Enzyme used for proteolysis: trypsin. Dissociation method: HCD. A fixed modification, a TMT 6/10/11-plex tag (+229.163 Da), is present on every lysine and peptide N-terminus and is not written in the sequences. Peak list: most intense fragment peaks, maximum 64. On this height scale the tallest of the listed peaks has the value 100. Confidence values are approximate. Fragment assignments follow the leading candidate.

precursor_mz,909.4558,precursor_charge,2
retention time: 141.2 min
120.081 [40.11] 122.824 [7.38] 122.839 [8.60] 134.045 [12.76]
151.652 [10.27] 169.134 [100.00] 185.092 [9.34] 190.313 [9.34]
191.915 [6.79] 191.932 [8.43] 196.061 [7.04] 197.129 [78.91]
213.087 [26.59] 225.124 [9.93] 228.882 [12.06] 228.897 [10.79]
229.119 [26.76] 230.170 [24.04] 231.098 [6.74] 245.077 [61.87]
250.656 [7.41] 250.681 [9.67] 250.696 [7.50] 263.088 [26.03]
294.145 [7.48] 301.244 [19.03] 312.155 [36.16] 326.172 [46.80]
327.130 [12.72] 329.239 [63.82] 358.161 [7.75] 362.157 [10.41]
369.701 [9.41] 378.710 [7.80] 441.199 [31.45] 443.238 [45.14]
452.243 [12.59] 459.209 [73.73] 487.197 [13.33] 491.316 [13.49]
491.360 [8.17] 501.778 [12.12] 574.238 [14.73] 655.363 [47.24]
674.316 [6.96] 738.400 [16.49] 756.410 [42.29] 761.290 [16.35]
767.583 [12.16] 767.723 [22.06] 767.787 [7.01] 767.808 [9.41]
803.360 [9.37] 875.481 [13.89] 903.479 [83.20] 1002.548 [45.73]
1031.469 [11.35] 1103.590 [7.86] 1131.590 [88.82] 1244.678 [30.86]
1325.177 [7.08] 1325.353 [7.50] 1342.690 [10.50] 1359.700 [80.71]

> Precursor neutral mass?
1816.897 Da, i.e. (m/z − 1.00728) × 2.

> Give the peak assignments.
120.081 is Imm-F; 134.045 is y1; 169.134 is PV-CO internal; 185.092 is DP-CO internal; 197.129 is PV internal; 213.087 is DP internal; 229.119 is VE internal; 230.170 is tag ion; 245.077 is y2-H2O; 263.088 is y2; 301.244 is a1; 312.155 is DPV internal; 326.172 is IDP internal; 327.130 is PND internal; 329.239 is b1; 358.161 is EID internal; 362.157 is y3; 441.199 is y4-H2O; 459.209 is y4; 574.238 is y5; 655.363 is b4; 674.316 is PNDTFV internal; 738.400 is b5-H2O; 756.410 is b5; 875.481 is a6; 903.479 is b6; 1002.548 is b7; 1103.590 is a8; 1131.590 is b8; 1244.678 is b9; 1359.700 is b10

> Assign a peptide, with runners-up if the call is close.
1. VPNDTFVEIDPVED, probability 0.99

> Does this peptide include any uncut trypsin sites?
Zero missed sites.

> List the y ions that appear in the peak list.
y1, y2, y3, y4 and y5.

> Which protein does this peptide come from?
Uncharacterized protein (HWN39_04850, A0A5R9D4T5), residues 197 to 210 (other genes whose proteins hold it: 1).